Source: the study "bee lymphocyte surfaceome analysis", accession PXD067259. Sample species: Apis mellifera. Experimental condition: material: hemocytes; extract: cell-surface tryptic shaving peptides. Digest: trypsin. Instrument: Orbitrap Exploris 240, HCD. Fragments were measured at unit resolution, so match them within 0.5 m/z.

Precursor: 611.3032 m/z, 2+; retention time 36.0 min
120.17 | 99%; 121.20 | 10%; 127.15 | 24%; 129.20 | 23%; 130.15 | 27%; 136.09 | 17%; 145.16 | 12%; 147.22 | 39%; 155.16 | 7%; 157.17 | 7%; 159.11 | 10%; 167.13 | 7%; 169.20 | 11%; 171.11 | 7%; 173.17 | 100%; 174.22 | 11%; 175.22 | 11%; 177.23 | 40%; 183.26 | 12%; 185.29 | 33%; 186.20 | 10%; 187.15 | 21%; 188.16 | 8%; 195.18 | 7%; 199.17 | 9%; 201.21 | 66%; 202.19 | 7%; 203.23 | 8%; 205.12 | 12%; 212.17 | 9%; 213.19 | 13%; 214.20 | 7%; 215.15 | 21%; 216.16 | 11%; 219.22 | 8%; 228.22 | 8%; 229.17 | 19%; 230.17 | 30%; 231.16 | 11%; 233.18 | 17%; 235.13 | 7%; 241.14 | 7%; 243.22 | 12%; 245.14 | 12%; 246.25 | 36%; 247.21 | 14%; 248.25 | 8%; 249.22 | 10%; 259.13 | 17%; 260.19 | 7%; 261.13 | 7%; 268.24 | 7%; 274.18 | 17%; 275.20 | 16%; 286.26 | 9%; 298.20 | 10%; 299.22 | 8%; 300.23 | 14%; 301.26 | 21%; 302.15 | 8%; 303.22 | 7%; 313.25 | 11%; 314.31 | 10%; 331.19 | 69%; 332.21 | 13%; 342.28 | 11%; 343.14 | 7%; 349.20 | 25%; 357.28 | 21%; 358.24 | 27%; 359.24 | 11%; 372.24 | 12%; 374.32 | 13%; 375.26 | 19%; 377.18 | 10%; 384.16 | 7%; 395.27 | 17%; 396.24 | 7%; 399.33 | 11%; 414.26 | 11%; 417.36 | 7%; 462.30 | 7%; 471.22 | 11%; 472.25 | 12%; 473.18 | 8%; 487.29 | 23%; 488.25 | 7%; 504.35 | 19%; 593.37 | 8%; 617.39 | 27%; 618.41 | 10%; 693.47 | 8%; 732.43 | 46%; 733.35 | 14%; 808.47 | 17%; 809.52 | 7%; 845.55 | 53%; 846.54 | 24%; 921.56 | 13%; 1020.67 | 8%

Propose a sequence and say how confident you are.
GDGFLDLEEVK
Estimated confidence: secure, 99%

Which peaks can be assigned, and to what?
120.17 Imm-F; 129.20 y1-H2O+; 130.15 y1-NH3+; 145.16 a2+; 147.22 y1+; 155.16 b2-H2O+; 173.17 b2+; 212.17 b3-H2O+; 228.22 y2-H2O+; 230.17 b3+; 246.25 y2+; 349.20 a4+; 357.28 y3-H2O+; 375.26 y3+; 377.18 b4+; 462.30 a5+; 472.25 b5-H2O+; 487.29 y4-NH3+; 488.25 y4-NH3+ iso1; 504.35 y4+; 617.39 y5+; 618.41 y5+ iso1; 732.43 y6+; 733.35 y6+ iso1; 845.55 y7+; 846.54 y7+ iso1

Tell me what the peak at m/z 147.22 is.
What appears at m/z 147.22 is y1+, namely the last residue (K), charge 1+.

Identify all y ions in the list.
y1, y2, y3, y4, y5, y6 and y7.

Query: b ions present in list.
b2, b3 and b4.